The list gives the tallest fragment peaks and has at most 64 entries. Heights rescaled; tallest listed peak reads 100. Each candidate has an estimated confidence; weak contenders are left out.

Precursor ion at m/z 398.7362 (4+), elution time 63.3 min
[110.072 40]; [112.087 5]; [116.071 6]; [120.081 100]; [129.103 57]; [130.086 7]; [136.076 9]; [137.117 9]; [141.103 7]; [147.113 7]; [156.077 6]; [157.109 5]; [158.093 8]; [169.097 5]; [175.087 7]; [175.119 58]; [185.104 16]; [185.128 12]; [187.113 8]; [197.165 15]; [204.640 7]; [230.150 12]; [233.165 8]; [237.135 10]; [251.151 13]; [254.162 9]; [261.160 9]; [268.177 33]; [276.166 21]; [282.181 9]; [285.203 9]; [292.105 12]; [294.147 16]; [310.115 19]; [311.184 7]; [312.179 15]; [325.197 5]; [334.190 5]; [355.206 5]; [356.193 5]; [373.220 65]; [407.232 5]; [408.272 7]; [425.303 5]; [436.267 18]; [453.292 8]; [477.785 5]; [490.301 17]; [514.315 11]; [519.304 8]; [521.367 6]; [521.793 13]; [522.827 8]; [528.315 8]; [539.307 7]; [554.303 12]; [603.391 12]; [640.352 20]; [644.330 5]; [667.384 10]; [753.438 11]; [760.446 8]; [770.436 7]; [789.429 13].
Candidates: {"KRPAPPRPATFPTR": "confident"}
Modified residues: none
Molecular formula: C72H118N24O17
Precursor mass error: +3.1 ppm
Explained intensity: 46%
Cleavages seen: 7 of 13
Protein match: Myosin light chain kinase, smooth muscle (MYLK, Q15746)
Position in protein: 372-385
Organism: Homo sapiens
Precursor neutral mass: 1590.916 Da
Fragment ions:
  175.119 y(1)
  276.166 y(2)
  373.220 y(3)
  187.113 y(3)++
  789.429 y(7)
  521.793 y(9)++
  285.203 b(2)
  453.292 b(4)
  157.109 y(1)-H2O
  158.093 y(1)-NH3
  355.206 y(3)-H2O
  356.193 y(3)-NH3
  268.177 b(2)-NH3
  436.267 b(4)-NH3
  477.785 b(9)-NH3++
  141.103 PA-CO internal
  169.097 PA internal
  254.162 RP internal
  325.197 RPA internal
  519.304 PAPPR internal
  112.087 R-NH3 immonium
  120.081 F immonium

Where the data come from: The sample was prepared from Homo sapiens. Digested with trypsin. These are HCD spectra.